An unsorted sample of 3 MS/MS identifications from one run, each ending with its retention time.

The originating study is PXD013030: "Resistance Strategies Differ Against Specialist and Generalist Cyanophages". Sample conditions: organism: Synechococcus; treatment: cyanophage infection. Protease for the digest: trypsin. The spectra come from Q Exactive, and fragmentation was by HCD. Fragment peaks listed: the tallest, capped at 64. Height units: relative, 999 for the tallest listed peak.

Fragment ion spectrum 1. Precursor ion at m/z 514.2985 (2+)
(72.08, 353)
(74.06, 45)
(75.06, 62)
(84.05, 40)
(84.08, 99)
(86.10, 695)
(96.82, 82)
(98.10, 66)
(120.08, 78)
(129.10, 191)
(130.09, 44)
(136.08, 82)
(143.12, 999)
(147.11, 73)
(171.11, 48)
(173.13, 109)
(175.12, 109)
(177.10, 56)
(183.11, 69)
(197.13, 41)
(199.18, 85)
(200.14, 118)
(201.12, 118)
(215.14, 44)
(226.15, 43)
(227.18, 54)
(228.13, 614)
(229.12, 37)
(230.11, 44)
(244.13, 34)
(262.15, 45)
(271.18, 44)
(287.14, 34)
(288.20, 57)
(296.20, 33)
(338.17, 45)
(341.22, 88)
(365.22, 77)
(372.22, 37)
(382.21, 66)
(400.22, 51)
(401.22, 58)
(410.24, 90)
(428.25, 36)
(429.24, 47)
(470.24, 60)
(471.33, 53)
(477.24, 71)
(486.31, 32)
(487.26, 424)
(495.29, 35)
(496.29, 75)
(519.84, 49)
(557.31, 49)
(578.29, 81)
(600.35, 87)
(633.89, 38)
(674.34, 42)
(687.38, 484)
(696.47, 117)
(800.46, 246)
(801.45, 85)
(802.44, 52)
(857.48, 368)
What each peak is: y1 = 175.12 | y2 = 262.15 | y4 = 487.26 | y4++ = 244.13 | y5 = 600.35 | y6 = 687.38 | y7 = 800.46 | y8 = 857.48 | y8++ = 429.24 | b1 = 171.11 | b2 = 228.13 | b3 = 341.22 | b4 = 428.25 | y4-NH3 = 470.24 | b4-H2O = 410.24 | a1 = 143.12 | a2 = 200.14 | internal IS-CO = 173.13 | internal IS-H2O = 183.11 | internal IS = 201.12 | imm Q-NH3 = 84.05 | imm L/I = 86.10
Candidates:
1) [Carbamidomethyl]-IGISIPQSR, 0.85
Retention time: 107.8 min

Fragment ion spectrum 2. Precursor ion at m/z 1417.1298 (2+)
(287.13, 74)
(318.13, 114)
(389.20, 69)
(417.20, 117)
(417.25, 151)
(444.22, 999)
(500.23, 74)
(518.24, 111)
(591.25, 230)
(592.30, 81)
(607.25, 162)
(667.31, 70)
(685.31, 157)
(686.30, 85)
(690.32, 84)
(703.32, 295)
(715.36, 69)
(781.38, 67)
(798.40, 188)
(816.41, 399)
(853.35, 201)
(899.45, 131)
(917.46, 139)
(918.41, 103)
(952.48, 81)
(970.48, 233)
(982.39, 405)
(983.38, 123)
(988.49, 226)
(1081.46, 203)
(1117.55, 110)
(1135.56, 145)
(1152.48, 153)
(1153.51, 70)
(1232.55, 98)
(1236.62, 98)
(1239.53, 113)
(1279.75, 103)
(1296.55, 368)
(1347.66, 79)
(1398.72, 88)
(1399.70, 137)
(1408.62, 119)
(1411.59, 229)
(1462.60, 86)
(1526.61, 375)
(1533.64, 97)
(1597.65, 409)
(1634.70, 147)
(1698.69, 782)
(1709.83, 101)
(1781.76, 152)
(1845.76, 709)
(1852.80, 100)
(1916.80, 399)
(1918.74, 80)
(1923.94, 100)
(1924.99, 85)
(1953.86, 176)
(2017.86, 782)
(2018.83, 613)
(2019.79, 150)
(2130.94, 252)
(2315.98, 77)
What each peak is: y4 = 444.22 | y5 = 591.25 | y6 = 690.32 | y7 = 853.35 | y8 = 982.39 | y9 = 1081.46 | y10 = 1152.48 | y11 = 1239.53 | y12 = 1296.55 | y13 = 1411.59 | y14 = 1526.61 | y15 = 1597.65 | y16 = 1698.69 | y17 = 1845.76 | y18 = 1916.80 | y19 = 2017.86 | y20 = 2130.94 | y22 = 2315.98 | b3 = 318.13 | b4 = 417.20 | b5 = 518.24 | b7 = 703.32 | b8 = 816.41 | b9 = 917.46 | b10 = 988.49 | b11 = 1135.56 | b12 = 1236.62 | y12-CH4SO = 1232.55 | y14-CH4SO = 1462.60 | y15-CH4SO = 1533.64 | y16-CH4SO = 1634.70 | y17-CH4SO = 1781.76 | y18-CH4SO = 1852.80 | y19-CH4SO = 1953.86 | b5-H2O = 500.23 | b7-H2O = 685.31 | b7-NH3 = 686.30 | b8-H2O = 798.40 | b9-H2O = 899.45 | b10-H2O = 970.48 | b11-H2O = 1117.55 | a4 = 389.20 | p-NH3++ = 1408.62 | internal TGQ = 287.13
Candidates:
1) TTDVTGQITAFTADDGSAVEM[Dioxidation]VM[Oxidation]PGDR, 0.90
Retention time: 171.4 min

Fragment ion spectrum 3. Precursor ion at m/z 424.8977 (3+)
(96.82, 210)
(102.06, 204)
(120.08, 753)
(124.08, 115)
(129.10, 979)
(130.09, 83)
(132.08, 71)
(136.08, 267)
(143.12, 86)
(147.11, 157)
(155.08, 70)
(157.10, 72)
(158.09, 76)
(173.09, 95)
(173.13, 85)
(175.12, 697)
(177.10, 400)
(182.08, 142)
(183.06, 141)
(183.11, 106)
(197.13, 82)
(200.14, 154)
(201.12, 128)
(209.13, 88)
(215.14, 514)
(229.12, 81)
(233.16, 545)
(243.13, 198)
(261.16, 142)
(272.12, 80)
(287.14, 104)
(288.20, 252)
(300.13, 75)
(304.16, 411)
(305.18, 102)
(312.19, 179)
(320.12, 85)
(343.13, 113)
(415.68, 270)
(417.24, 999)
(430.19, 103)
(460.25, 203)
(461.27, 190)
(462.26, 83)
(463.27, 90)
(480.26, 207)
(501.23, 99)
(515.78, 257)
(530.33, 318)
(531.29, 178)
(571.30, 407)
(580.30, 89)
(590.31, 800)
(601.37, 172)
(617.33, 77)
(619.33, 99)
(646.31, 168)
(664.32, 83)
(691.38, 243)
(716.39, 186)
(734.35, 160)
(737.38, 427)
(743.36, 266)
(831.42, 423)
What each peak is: y1 = 175.12 | y2 = 304.16 | y3 = 417.24 | y3++ = 209.13 | y4 = 530.33 | y5 = 601.37 | y6 = 716.39 | y7 = 831.42 | y8++ = 480.26 | y9++ = 515.78 | y10++ = 580.30 | b2 = 243.13 | b7 = 743.36 | y1-NH3 = 158.09 | y2-NH3 = 287.14 | y10-H2O++ = 571.30 | a2 = 215.14 | internal AKDD = 430.19 | imm E = 102.06
Candidates:
1) LEAKDDALIER, 0.99
Retention time: 77.0 min